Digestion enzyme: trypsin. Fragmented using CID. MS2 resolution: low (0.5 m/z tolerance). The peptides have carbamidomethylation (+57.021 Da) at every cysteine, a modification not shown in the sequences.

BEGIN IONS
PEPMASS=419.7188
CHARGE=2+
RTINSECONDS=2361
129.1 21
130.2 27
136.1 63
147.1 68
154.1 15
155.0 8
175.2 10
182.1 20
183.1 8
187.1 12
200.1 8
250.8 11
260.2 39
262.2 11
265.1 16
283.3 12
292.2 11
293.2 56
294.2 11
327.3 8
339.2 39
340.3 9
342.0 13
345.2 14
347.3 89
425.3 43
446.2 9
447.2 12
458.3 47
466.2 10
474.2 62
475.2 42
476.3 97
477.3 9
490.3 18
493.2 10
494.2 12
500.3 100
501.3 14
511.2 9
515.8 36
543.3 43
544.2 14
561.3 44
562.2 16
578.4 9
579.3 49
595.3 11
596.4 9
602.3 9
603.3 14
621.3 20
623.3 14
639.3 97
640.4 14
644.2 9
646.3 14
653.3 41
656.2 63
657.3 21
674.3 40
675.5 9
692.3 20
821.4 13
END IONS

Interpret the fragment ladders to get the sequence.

A precursor at m/z 419.7188 with charge 2+ means a neutral mass of 837.423 Da.

Stepping through the y ions from the C-terminus, beginning from water plus a proton (19.018):
y1 147.1: +128.1 = K/Q
y2 260.2: +113.1 = L/I
y3 347.3: +87.1 = S
y4 476.3: +129.0 = E
y5 639.3: +163.0 = Y
Gap from the last y ion to MH+: 199.1 = a gap, perhaps A + K/Q

b series read N-terminus first; origin at a proton (1.007):
b2 200.1: +199.1 = a gap, perhaps A + K/Q
b? 579.3: +379.2 = a gap, not read here
b? 692.3: +113.0 = L/I
What is left from the last b ion to MH+ less water: 128.1 = K/Q

These steps get as far as <gap 199.1>YESL(K/Q), leaving the gaps open. L = Leu or Ile.

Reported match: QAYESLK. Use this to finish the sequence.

199.1: QA, 199.096 by calculation
Peptide mass: 837.423 Da (calculated).

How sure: 0.99
Peak labels: 147.1 y1; 260.2 y2; 347.3 y3; 476.3 y4; 639.3 y5; 200.1 b2; 579.3 b5; 692.3 b6; 129.1 y1-H2O; 182.1 b2-H2O; 345.2 b3-H2O; 474.2 b4-H2O; 561.3 b5-H2O; 674.3 b6-H2O; 136.1 imm Y; 477.3 y4 13C; 640.4 y5 13C; 675.5 b6-H2O 13C